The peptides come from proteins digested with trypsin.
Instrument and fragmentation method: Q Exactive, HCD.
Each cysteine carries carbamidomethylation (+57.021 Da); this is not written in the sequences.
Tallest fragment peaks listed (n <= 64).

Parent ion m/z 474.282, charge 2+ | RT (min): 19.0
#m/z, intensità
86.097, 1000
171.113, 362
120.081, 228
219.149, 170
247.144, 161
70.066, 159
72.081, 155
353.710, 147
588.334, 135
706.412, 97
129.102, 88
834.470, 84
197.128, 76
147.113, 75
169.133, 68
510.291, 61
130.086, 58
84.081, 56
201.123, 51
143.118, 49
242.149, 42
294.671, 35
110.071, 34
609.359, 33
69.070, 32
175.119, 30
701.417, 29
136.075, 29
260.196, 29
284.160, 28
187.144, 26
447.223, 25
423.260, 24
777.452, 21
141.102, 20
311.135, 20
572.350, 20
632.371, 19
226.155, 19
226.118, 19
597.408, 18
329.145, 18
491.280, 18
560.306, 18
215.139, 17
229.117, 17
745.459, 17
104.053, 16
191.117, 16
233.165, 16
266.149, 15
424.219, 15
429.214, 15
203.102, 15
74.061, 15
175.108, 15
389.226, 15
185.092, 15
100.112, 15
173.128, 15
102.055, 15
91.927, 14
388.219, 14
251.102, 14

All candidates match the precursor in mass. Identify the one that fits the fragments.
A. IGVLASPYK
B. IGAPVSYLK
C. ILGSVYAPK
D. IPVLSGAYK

B

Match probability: 99%
Interpreted peaks: immonium P = 70.066, immonium V = 72.081, immonium K-NH3 = 84.081, immonium L/I = 86.097, y1-H2O = 129.102, y1-NH3 = 130.086, immonium Y = 136.075, a2 = 143.118, y1 = 147.113, int. PV-CO = 169.133, b2 = 171.113, int. PV = 197.128, int. GAP = 226.118, b3 = 242.149, int. SY = 251.102, y2 = 260.196, int. PVS-H2O = 266.149, int. PVS = 284.160, y6++ = 353.710, y7++ = 389.226, y3 = 423.260, int. PVSY = 447.223, y4 = 510.291, int. PVSYL = 560.306, y5 = 609.359, y6 = 706.412, y7 = 777.452, y8 = 834.470